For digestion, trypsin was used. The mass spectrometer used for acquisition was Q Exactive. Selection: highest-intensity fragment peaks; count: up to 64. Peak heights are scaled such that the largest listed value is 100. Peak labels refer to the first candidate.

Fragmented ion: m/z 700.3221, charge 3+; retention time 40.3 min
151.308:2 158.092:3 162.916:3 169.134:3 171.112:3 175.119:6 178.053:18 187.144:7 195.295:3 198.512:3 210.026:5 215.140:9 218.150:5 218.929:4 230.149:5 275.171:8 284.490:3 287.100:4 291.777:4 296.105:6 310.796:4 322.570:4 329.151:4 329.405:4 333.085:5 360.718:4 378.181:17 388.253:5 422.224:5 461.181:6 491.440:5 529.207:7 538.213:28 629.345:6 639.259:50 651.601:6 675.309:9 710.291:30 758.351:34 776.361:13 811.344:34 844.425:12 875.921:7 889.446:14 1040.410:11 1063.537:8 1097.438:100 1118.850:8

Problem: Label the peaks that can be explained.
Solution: 171.112 = internal IG | 187.144 = internal IT-28 | 215.140 = internal IT | 218.150 = y2 | 287.100 = internal GGGD | 378.181 = y3 | 538.213 = y4 | 639.259 = y5 | 710.291 = y6 | 758.351 = b7-18 | 776.361 = b7 | 811.344 = y7 | 889.446 = b8 | 1040.410 = y10 | 1097.438 = y11

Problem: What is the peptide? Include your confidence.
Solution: TSRGC(+57.02)ITIIGGGDTATC(+57.02)C(+57.02)AK 90%